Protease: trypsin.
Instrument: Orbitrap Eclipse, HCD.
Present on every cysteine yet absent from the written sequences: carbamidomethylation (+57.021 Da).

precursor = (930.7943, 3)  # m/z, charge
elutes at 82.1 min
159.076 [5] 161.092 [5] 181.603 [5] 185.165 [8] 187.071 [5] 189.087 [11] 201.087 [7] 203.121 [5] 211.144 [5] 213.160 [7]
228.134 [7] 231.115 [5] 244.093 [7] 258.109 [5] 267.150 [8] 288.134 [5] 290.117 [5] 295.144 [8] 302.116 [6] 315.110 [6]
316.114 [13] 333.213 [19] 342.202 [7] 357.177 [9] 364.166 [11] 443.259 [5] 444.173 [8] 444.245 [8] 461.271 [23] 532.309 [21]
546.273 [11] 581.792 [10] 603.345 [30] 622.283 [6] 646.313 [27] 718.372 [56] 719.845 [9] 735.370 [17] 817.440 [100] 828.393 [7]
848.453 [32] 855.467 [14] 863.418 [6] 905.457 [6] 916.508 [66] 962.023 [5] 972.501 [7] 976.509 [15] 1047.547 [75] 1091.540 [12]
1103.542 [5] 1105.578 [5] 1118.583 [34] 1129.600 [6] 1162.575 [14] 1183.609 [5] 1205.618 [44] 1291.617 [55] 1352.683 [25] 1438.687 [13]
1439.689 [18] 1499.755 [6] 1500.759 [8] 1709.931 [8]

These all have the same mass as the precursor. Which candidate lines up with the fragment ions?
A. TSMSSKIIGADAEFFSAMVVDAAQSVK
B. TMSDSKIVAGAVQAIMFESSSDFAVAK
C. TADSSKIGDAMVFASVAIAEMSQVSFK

Best fit: A

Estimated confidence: 99%
Peak assignments: 159.076: internal-SA, 161.092: a2, 187.071: internal-AD, 189.087: b2, 201.087: internal-AE, 203.121: internal-MV-28, 231.115: internal-MV, 244.093: internal-GAD, 258.109: internal-ADA, 267.150: internal-FF-28, 290.117: internal-SAM, 295.144: internal-FF, 302.116: b3-18, 316.114: internal-DAE, 333.213: y3, 357.177: internal-IGAD, 443.259: y4-18, 444.245: y4-17, 461.271: y4, 532.309: y5, 546.273: b11^2, 581.792: b12^2, 603.345: y6, 622.283: b6, 646.313: b13^2, 718.372: y7, 719.845: b14^2, 735.370: b7, 817.440: y8, 848.453: b8, 863.418: b17-18^2, 916.508: y9, 976.509: b10, 1047.547: y10, 1091.540: b11, 1118.583: y11, 1162.575: b12, 1183.609: y23-18^2, 1205.618: y12, 1291.617: b13, 1352.683: y13, 1438.687: b14, 1439.689: b14 iso1, 1499.755: y14, 1500.759: y14 iso1